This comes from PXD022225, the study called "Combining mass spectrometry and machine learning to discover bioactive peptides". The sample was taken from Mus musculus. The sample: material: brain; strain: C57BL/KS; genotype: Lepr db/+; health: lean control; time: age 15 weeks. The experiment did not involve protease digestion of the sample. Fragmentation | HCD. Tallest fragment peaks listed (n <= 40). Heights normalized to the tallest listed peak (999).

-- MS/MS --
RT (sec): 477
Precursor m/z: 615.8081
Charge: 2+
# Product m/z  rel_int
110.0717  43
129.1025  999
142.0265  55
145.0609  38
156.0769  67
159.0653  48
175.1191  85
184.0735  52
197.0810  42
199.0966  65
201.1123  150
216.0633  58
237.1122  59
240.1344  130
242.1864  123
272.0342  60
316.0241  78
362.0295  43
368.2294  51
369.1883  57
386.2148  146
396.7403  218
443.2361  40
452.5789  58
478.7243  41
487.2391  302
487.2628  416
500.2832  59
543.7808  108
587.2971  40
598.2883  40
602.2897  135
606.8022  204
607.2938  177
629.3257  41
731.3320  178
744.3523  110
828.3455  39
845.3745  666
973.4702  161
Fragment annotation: b2 at 145.0609, y1 at 175.1191, b3-H2O at 240.1344, LK internal at 242.1864, b4-H2O at 368.2294, y3-NH3 at 369.1883, y3 at 386.2148, y8-NH3 2+ at 478.7243, y8 2+ at 487.2391, y4 at 487.2628, b5 at 500.2832, y9 2+ at 543.7808, y10 2+ at 587.2971, y5 at 602.2897, parent-H2O 2+ at 606.8022, parent-NH3 2+ at 607.2938, b6 at 629.3257, y6 at 731.3320, b7 at 744.3523, y7-NH3 at 828.3455, y7 at 845.3745, y8 at 973.4702
Possible sequences:
1. GSLKNEDTPNR (almost certain)
Mods: none; Calculated mass: 1229.6000 Da; Precursor error: +1.3 ppm; Intensity explained: 60%; Measured neutral mass: 1229.602 Da